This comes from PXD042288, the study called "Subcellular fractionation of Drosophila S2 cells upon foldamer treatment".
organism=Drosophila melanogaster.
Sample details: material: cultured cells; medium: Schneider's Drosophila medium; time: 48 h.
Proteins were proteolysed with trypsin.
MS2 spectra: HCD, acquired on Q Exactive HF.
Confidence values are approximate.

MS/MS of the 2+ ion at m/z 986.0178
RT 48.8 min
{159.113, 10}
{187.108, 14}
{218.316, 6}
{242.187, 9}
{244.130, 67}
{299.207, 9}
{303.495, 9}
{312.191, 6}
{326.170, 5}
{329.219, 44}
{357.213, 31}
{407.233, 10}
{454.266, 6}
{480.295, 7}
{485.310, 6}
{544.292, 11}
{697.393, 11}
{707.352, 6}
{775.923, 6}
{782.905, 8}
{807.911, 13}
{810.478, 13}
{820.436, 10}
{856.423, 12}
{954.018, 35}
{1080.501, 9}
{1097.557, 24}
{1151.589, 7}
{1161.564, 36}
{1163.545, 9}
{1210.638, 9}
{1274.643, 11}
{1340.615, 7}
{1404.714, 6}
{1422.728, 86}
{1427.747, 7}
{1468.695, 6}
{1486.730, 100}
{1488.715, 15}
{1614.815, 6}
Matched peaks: y3+ +M[+15.9949]IK at 407.23, y4+ +H at 544.29, y5+ +Y at 707.35, y6+ +L at 820.44, y9+ +PED at 1161.56, y10+ +I at 1274.64, y12+ +PD at 1486.73, y13+ +K at 1614.82, y13++ at 807.91, b2+ +SV at 187.11, b3+ +G at 244.13, b4+ +L at 357.21, b5+ +K at 485.31, b7+ +PD at 697.39, b8+ +I at 810.48, b9++ +P at 454.27, b11+ +ED at 1151.59, b13+ +LY at 1427.75, b14++ +H at 782.91, b15++ +M[+15.9949] at 856.42, y2-H2O+ at 242.19, y4-CH4SO+ at 480.30, y9-CH4SO+ at 1097.56, y12-CH4SO+ at 1422.73, y12-H2O+ at 1468.70, a2+ at 159.11, a4+ at 329.22, precursor-CH4SO++ at 954.02, internal-GLK at 299.21, internal-PDI at 326.17
Leading candidate: SVGLKPDIPEDLYHM[+15.9949]IK [firm, 99%]
Error: +1.4 ppm
Share of listed intensity explained: 88%
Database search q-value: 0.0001
Protein match: Small ribosomal subunit protein uS15 (RpS13, Q03334)
Position in protein: 77-93
Neutral mass: 1970.021 Da
Residues the ladder does not order: S1-V2, P6-D7, E10-D11, I16-K17